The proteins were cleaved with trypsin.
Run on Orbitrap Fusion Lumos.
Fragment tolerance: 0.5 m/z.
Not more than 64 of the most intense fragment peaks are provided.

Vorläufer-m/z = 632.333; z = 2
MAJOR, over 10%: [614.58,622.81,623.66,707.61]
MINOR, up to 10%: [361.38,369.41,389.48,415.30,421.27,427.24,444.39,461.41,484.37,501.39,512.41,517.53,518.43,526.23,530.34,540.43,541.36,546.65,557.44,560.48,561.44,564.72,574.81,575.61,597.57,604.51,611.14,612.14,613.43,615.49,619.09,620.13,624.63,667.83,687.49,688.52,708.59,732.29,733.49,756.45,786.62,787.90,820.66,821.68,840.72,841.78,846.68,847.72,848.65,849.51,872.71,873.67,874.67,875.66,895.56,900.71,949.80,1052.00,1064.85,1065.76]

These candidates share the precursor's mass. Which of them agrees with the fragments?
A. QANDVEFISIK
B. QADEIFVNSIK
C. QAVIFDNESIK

QADEIFVNSIK, option B.

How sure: firm, 99%
Peak labels:
461.41	y4
560.48	y5
707.61	y6
820.66	y7
557.44	b5
427.24	b4-NH3
540.43	b5-NH3
687.49	b6-NH3
786.62	b7-NH3
623.66	precursor-H2O^2+
541.36	b5-NH3 isotope
561.44	y5 isotope
688.52	b6-NH3 isotope
708.59	y6 isotope
821.68	y7 isotope